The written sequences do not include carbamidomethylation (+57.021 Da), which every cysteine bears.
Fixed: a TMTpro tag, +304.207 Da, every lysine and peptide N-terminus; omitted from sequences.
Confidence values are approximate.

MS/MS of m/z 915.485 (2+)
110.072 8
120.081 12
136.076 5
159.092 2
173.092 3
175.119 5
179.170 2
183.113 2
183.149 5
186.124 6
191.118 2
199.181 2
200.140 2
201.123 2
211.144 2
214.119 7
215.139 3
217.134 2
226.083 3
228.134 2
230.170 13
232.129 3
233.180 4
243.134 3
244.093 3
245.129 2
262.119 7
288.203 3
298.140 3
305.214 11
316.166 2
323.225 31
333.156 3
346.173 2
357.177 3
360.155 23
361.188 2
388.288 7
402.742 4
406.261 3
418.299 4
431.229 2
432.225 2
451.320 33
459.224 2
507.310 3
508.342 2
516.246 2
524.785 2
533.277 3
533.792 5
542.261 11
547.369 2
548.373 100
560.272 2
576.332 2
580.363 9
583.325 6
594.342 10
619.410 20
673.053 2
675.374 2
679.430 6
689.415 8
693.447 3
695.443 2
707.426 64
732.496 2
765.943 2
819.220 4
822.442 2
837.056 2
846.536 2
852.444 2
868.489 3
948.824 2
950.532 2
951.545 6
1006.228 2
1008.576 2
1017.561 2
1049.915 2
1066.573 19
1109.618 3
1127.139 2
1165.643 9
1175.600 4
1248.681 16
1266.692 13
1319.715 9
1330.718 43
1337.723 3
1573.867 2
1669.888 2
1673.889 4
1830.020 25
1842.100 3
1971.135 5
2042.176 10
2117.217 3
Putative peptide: TTSLPFDVTAFNVN
Probability correct: 0.99
Other possibilities: -
Formula: C77[13C]7H129N17[15N]2O26
Monoisotopic mass: 1828.9532 Da
Explained intensity: 33%
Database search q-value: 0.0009
Protein: Cytochrome b-c1 complex subunit 2, mitochondrial (LOC103062051, A0A9F5IWR1)
Residues: 317-330
Protein's organism: Python bivittatus
Precursor neutral mass: 1828.955 Da
Termini: one end was not made by the enzyme
Explained peaks: 120.081 imm(F), 214.119 y2-H2O, 232.129 y2, 305.214 whole tag, 333.156 AFN internal, 346.173 y3, 360.155 PFD internal, 361.188 FNV internal, 406.261 b1, 432.225 AFNV internal, 459.224 PFDV internal, 507.310 b2, 560.272 PFDVT internal, 576.332 b3-H2O, 594.342 b3, 679.430 a4, 689.415 b4-H2O, 707.426 b4, 951.545 b6, 1066.573 b7, 1165.643 b8, 1248.681 b9-H2O, 1266.692 b9, 1319.715 b10-H2O, 1337.723 b10

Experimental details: Species sampled: Python bivittatus. Experimental condition: material: heart ventricle tissue; mixed: pooled feeding timepoints (TMT multiplex). The peptides result from digestion with trypsin. Instrument of acquisition: Q Exactive HF-X. Multiply charged fragments may be listed at their singly charged m/z, since the data were charge-deconvoluted.